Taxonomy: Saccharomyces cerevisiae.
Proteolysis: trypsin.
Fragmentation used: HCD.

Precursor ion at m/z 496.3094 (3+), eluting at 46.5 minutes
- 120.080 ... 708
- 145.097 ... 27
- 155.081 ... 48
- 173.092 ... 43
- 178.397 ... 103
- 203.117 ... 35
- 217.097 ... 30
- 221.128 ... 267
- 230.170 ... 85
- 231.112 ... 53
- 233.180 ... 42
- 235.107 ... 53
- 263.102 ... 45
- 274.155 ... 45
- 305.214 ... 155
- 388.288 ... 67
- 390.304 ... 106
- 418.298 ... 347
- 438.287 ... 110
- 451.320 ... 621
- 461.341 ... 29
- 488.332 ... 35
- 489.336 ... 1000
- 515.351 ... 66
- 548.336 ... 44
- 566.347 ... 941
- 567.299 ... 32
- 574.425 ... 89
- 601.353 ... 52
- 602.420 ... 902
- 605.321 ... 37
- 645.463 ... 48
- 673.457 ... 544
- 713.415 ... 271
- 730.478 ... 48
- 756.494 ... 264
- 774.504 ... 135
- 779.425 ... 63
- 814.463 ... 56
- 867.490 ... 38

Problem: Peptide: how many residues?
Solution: A total of 8 residues.

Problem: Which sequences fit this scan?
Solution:
1. [TMTpro]-LALATFDK[TMTpro], almost certain, 99%

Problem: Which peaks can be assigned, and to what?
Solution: 120.08 immonium F, 145.10 int(AT-28), 155.08 int(AT-18), 173.09 int(AT), 235.11 int(FD-28), 263.10 int(FD), 305.21 intact tag, 390.30 a1, 418.30 b1, 451.32 y1, 461.34 a2, 489.34 b2, 548.34 y2-18, 566.35 y2, 574.43 a3, 602.42 b3, 645.46 a4, 673.46 b4, 713.42 y3, 756.49 b5-18, 774.50 b5, 814.46 y4, 867.49 y5-18

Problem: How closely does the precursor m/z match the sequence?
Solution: The theoretical m/z is 496.3090, which gives an error of +0.8 ppm.

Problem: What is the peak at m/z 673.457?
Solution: m/z: 673.457 | Ion: b4 | Description: the first 4 residues (LALA), charge 1+

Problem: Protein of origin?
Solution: Leucine aminopeptidase 2 (LAP2, Q10740), residues 645 to 652.